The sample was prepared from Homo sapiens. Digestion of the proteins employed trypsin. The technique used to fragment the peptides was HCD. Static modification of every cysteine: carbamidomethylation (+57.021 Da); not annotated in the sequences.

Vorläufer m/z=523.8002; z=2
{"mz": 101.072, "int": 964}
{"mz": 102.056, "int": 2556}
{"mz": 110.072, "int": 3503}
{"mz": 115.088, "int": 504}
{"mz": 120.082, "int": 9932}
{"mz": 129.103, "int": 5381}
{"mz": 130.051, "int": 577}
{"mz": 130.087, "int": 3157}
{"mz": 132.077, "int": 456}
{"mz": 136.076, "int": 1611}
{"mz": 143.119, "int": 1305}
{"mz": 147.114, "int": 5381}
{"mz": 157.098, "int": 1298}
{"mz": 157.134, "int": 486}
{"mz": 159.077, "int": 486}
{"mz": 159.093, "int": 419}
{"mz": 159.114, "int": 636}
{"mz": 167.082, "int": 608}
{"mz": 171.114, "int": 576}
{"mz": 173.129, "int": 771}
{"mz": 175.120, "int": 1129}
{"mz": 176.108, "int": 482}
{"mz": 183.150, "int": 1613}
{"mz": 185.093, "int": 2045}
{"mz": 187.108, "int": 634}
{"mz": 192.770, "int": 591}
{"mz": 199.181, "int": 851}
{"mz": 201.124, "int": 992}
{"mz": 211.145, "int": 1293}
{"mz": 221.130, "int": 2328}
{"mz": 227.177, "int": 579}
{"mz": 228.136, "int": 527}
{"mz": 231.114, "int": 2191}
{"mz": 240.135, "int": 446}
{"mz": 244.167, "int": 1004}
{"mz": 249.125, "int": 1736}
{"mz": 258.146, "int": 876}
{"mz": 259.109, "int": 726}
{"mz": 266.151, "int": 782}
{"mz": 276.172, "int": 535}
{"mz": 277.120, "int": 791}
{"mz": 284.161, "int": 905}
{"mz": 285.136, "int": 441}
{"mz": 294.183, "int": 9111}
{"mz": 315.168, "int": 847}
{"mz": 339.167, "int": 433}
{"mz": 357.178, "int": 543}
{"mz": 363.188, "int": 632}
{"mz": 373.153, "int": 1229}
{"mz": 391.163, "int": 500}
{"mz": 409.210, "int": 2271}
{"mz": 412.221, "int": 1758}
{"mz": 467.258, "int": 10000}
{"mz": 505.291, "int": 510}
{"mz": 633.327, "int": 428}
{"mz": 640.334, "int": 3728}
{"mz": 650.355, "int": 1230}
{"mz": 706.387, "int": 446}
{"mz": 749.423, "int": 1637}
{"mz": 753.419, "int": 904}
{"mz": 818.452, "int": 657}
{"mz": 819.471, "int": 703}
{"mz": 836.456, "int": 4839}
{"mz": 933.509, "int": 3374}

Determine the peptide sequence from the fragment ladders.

At charge 2+, a precursor m/z of 523.8002 gives a neutral mass of 1045.586 Da.

y series from the C-terminal end, starting value H2O + H+ (19.018):
y1 147.114: +128.096 = K
y2 294.183: +147.069 = F
y3 409.210: +115.027 = a mass that would fit D
y5 650.355: +241.145 = possibly L/I + Q
y6 749.423: +99.068 = V
y7 836.456: +87.033 = S
y8 933.509: +97.053 = P
From the end of the y ladder to the whole peptide (MH+): 113.08 = L/I

With a proton (1.007) as the starting point, the b ladder from the N-terminus reads:
b2 211.145: +210.138 = possibly L/I + P
b 753.419: +542.274 = an unread stretch
Whole peptide (MH+, less water) minus the last b ion: 275.16 = possibly F + K

Partial sequence: LPSV<gap 241.145><gap 115.027>FK. Mass does not tell L from I, so L stands for either.

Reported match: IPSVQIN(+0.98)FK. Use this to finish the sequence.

Gap 241.145 -> QI (241.143)
Gap 115.027 -> N(+0.98) (115.027)
The whole peptide comes to 1045.581 Da, against 1045.586 measured.

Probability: 99%
Annotated peaks: 467.258 y8(2+), 120.082 imm F, 294.183 y2, 129.103 y1-H2O, 147.114 y1, 836.456 y7, 640.334 internal PSVQIN(+0.98), 933.509 y8, 130.087 y1-NH3, 409.210 y3, 185.093 internal PS, 412.221 internal PSVQ, 749.423 y6, 183.150 a2, 157.098 internal PS-CO, 211.145 b2, 650.355 y5, 101.072 imm Q, 284.161 internal PSV, 753.419 b7, 315.168 internal SVQ, 266.151 internal PSV-H2O, 818.452 y7-H2O, 159.114 internal SV-CO, 187.108 internal SV, 167.082 internal PS-H2O, 357.178 internal QIN(+0.98), 276.172 y2-H2O, 228.136 internal VQ, 633.327 y5-NH3